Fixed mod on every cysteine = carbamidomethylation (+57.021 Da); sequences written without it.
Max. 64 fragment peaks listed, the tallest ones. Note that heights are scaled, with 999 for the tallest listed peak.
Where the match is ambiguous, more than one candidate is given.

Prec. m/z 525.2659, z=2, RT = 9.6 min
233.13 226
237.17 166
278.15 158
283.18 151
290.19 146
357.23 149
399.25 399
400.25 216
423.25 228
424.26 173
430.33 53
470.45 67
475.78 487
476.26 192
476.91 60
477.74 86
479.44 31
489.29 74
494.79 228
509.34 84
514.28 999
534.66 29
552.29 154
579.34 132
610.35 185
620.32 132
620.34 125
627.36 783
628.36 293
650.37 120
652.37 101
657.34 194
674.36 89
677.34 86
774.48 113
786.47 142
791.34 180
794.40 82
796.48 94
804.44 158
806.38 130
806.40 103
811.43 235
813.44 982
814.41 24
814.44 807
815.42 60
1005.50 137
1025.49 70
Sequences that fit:
1. VHWLDHSR (0.99)
Chemical formula: C47H68N16O12 | Monoisotopic mass: 1048.5203 Da | Precursor error: -2.9 ppm | Matched intensity: 45% | Backbone bonds with an ion: 5 of 7 | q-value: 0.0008 | Neutral mass: 1048.517 Da
Annotated peaks:
233.13 226 n/a
237.17 166 b2
278.15 158 n/a
283.18 151 n/a
290.19 146 n/a
357.23 149 n/a
399.25 399 y3
400.25 216 n/a
423.25 228 b3
424.26 173 n/a
430.33 53 n/a
470.45 67 n/a
475.78 487 y7^2
476.26 192 n/a
476.91 60 n/a
477.74 86 n/a
479.44 31 n/a
489.29 74 n/a
494.79 228 n/a
509.34 84 n/a
514.28 999 y4
534.66 29 n/a
552.29 154 n/a
579.34 132 n/a
610.35 185 y5-NH3
620.32 132 n/a
620.34 125 n/a
627.36 783 y5
628.36 293 y5 isotope
650.37 120 n/a
652.37 101 n/a
657.34 194 n/a
674.36 89 n/a
677.34 86 n/a
774.48 113 n/a
786.47 142 n/a
791.34 180 n/a
794.40 82 n/a
796.48 94 n/a
804.44 158 n/a
806.38 130 n/a
806.40 103 n/a
811.43 235 n/a
813.44 982 y6
814.41 24 y6 isotope
814.44 807 n/a
815.42 60 n/a
1005.50 137 n/a
1025.49 70 n/a

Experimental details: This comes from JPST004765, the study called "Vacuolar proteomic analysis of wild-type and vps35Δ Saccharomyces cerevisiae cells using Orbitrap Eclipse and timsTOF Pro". The material is from Saccharomyces cerevisiae. Recorded for this sample: strain: BY4741; material: isolated vacuoles; genotype: wild type; time: stationary phase. Peptides were produced with trypsin as the protease. Expect fragment mass errors of up to 0.5 m/z.